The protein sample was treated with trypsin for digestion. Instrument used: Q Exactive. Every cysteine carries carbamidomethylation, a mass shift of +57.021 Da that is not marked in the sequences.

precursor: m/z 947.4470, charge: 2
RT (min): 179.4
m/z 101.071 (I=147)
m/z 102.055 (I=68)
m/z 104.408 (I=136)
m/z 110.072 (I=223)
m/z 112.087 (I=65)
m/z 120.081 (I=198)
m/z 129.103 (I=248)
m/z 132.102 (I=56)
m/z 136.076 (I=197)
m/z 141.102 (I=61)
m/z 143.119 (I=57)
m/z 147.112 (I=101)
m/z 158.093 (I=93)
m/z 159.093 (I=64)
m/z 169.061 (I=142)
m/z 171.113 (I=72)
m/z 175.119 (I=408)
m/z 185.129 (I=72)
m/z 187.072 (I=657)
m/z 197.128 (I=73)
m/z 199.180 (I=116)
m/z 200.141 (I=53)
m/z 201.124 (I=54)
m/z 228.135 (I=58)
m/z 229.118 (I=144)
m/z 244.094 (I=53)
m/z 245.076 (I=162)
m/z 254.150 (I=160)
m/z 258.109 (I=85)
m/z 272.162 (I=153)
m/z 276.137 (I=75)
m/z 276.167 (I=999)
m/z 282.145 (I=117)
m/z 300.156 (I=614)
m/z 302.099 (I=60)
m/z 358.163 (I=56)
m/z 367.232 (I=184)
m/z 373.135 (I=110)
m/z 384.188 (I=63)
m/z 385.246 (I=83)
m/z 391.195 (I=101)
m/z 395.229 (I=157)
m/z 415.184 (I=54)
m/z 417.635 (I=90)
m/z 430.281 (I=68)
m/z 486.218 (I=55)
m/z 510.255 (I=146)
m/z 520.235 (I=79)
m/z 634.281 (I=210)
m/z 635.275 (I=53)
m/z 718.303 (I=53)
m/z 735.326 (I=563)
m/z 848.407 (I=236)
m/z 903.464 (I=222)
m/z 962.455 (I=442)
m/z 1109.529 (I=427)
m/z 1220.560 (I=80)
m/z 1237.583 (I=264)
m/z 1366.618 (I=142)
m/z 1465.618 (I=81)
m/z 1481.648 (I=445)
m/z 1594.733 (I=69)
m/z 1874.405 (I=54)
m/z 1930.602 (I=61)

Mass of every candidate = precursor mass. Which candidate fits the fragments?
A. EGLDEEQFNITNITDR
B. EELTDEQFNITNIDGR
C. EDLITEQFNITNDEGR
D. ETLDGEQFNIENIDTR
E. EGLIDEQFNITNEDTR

Final answer: E, EGLIDEQFNITNEDTR. The counts of b and y ions that match are 6 for A, 1 for B, 3 for C, 3 for D and 15 for E.

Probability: 99%
Assignments: 276.17 is y2; 187.07 is b2; 300.16 is b3; 735.33 is y6; 1481.65 is y12; 962.46 is y8; 1109.53 is y9; 175.12 is y1; 1237.58 is y10; 848.41 is y7; 634.28 is y5; 120.08 is Imm-F; 245.08 is internal-DE; 395.23 is b4-H2O; 272.16 is a3; 101.07 is Imm-Q; 510.26 is b5-H2O; 229.12 is internal-ID; 169.06 is b2-H2O; 1366.62 is y11; 282.15 is b3-H2O; 373.14 is internal-DEQ; 391.20 is y3; 158.09 is y1-NH3; 258.11 is internal-EQ; 1220.56 is y10-NH3; 520.24 is y4; 276.14 is internal-QF; 171.11 is internal-GL; 1594.73 is y13; 102.06 is a1; 112.09 is Imm-R-NH3; 228.14 is internal-NI; 143.12 is internal-GL-CO; 358.16 is internal-IDE; 486.22 is internal-IDEQ; 201.12 is internal-ID-CO; 244.09 is internal-NE; 200.14 is internal-NI-CO; 718.30 is y6-NH3